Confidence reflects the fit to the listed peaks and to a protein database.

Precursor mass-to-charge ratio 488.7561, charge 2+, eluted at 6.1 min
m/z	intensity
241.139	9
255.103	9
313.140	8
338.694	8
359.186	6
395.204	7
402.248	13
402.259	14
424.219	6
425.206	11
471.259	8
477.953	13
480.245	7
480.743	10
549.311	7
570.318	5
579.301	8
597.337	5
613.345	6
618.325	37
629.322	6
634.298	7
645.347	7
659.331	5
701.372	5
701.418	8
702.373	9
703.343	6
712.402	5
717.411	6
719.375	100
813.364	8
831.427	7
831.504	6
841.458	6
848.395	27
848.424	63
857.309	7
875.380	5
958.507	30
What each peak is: y4+ (402.248) | y6+ +ES (618.325) | y7+ +T (719.375) | y8+ +E (848.424) | y7-H2O+ (701.372) | parent-NH3++ (480.245)
Top candidate: KETESIGGR (confident)
Molecular formula: C39H69N13O16
Calculated mass: 975.4985 Da
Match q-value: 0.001
Order taken from the database: E4-S5, I6-R9

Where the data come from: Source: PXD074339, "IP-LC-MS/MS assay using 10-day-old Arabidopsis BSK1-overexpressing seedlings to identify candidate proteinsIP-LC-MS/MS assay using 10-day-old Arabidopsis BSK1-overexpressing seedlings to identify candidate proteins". This sample is of Arabidopsis thaliana origin. Enzyme: trypsin. Acquired on timsTOF Pro with CID.